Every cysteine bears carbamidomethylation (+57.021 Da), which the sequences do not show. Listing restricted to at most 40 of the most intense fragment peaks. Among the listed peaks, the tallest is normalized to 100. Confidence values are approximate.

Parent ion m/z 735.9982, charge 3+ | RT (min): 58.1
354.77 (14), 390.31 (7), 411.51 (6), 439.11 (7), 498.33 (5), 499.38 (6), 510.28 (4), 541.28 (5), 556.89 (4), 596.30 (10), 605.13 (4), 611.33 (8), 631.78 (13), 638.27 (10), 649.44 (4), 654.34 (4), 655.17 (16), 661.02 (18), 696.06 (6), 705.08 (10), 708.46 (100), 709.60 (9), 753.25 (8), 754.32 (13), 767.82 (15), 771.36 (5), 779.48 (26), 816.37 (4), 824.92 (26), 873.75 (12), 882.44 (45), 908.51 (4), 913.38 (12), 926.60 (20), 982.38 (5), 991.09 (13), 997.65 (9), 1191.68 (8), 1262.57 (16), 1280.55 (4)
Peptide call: QPGCDNVCYDAFAPLSHVR (0.99)
Formula: C94H140N28O30S2; Precursor error: -0.2 ppm; Matched intensity: 87%; Backbone bonds with an ion: 13 of 18; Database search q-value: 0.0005; Neutral mass: 2204.973 Da; Stretches of unproven order: Q1-P2, G3-C4, S16-R19
Peak annotations: {"y6": 708.46, "y15²⁺": 882.44, "y14²⁺": 824.92, "y7": 779.48, "y8": 926.60, "y17³⁺": 661.02, "b11-H2O": 1262.57, "b6-NH3 or y17-H2O³⁺": 655.17, "y13²⁺": 767.82, "y6²⁺": 354.77, "b11-H2O²⁺": 631.78, "y17²⁺": 991.09, "b7-NH3": 754.32, "b8-H2O": 913.38, "b10-H2O²⁺": 596.30, "y11²⁺": 638.27, "y6 13C": 709.60, "y9": 997.65, "y5": 611.33, "b7-H2O": 753.25, "y7²⁺": 390.31, "y9²⁺": 499.38, "b5-NH3": 541.28, "y4": 498.33, "b7": 771.36, "y8-H2O": 908.51, "b10²⁺": 605.13, "b6-H2O": 654.34, "y10²⁺": 556.89, "b11": 1280.55}

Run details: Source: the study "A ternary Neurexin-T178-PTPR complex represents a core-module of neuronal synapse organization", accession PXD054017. Species listed for the study: Mus musculus and Rattus norvegicus. The sample: material: brain membrane fraction; treatment: affinity purification with anti-NXPH3; method: Orbitrap Elite, CID top10. The digestion used trypsin. Fragment ions were generated by CID. MS2 resolution: low (0.5 m/z tolerance).